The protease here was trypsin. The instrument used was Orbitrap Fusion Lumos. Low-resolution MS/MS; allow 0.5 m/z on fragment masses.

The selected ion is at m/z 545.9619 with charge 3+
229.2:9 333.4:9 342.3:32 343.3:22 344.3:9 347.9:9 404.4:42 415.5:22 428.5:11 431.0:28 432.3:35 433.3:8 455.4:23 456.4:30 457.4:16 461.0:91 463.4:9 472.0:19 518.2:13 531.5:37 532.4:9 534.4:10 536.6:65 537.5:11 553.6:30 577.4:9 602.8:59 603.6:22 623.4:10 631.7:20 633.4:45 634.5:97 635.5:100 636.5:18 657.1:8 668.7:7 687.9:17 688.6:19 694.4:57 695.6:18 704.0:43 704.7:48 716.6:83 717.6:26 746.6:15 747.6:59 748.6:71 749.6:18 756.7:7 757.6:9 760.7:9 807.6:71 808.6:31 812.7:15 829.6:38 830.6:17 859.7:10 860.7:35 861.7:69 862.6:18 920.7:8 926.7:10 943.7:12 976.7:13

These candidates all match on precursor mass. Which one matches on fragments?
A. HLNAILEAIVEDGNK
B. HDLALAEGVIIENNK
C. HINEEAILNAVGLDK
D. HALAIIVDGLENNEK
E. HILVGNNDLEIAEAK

Answer: C
Count the b and y ions that match: 7 for A, 8 for B, 20 for C, 4 for D and 9 for E.

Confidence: confident
Annotated peaks: b6^2+ (347.9); b7^2+ (404.4); y8^2+ (415.5); y4 (432.3); y4 iso1 (433.3); b8^2+ (461.0); y9^2+ (472.0); b9^2+ (518.2); y5 (531.5); y5 iso1 (532.4); b10^2+ (553.6); b11^2+ (602.8); b5 (623.4); b12^2+ (631.7); b13^2+ (687.9); b6 (694.4); b6 iso1 (695.6); y7 (716.6); y7 iso1 (717.6); b7 (807.6); b7 iso1 (808.6); y8 (829.6); y8 iso1 (830.6); b8 (920.7)